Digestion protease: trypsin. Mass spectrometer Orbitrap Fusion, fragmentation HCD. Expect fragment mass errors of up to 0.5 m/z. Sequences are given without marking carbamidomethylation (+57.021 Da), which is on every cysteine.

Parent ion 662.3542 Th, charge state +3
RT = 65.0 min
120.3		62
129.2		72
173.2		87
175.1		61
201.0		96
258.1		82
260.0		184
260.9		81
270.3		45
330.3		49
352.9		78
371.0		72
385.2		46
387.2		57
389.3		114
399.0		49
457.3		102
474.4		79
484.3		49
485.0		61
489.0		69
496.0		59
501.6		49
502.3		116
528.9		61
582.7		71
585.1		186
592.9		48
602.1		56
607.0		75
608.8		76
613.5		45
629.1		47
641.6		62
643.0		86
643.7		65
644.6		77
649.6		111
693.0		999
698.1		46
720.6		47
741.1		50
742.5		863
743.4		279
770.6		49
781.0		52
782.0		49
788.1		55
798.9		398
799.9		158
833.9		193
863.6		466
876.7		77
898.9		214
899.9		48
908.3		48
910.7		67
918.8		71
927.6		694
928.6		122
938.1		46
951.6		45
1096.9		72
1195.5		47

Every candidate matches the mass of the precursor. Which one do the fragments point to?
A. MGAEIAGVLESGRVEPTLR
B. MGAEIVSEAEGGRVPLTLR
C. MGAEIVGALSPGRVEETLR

B
b and y ions matched to peaks: 10 for A, 15 for B and 12 for C.

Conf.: very strong
Peak labels:
y1: 175.1
y3: 389.3
y9(2+): 485.0
y11(2+): 585.1
y12(2+): 649.6
y13(2+): 693.0
y16(2+): 863.6
y17(2+): 898.9
y18(2+): 927.6
b3: 260.0
b13(2+): 644.6
y2-18: 270.3
y4 or b5: 502.3
y14(2+) or b15(2+): 742.5
b16(2+) or y15(2+): 798.9